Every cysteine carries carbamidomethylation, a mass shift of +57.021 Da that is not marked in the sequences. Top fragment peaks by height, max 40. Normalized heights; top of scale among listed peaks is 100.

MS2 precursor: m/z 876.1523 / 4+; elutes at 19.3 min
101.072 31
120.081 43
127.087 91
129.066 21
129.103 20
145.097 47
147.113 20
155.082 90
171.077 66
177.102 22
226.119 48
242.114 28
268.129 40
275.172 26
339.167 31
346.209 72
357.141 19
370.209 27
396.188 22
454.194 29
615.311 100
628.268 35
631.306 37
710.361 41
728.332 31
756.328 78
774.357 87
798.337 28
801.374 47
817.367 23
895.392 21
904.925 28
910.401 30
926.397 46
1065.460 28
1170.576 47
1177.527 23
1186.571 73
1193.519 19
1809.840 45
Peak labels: y1+ +K (147.113) | y3+ +GA (275.172) | y4+ +A (346.209) | y7+ +PGD (615.311) | y9+ +GE (801.374) | y13+ (1170.576) | y20++ (904.925) | b2+ +GA (129.066) | b3+ +P(ox) (242.114) | b8+ (756.328) | b10+ +P(ox)G (926.397) | b13+ +PP(ox)G (1193.519) | y1-H2O+ (129.103) | b24-NH3++ (1065.460) | a2+ (101.072) | a8+ (728.332) | internal GP-CO (127.087) | internal GP (155.082) | internal P(ox)G (171.077) | internal GPA (226.119) | internal P(ox)GP (268.129) | internal P(ox)GPA (339.167) | internal AP(ox)GD (357.141) | internal P(ox)GAK (370.209) | internal P(ox)GPAG (396.188) | internal PP(ox)GAD (454.194) | internal P(ox)GDRGE (628.268) | F immonium (120.081)
Best match: GAP(ox)GDRGEP(ox)GPP(ox)GPAGFAGPP(ox)GADGQP(ox)GAKGEPGDAGAK (confidence 15%) / GAP(ox)GDRGEP(ox)GPP(ox)GPAGFAGPP(ox)GADGQPGAKGEP(ox)GDAGAK (confidence 10%) / GAP(ox)GDRGEP(ox)GPP(ox)GPAGFAGPPGADGQP(ox)GAKGEP(ox)GDAGAK (confidence 10%)
Too few site-determining ions to place the modification firmly.
Observed mass: 3500.580 Da

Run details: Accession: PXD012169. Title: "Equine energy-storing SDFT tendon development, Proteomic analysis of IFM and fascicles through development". Sample organism: Equus caballus. Sample details: material: superficial digital flexor tendon fascicles; time: 1-2 years. For digestion, trypsin was used. Note that the instrument was Q Exactive.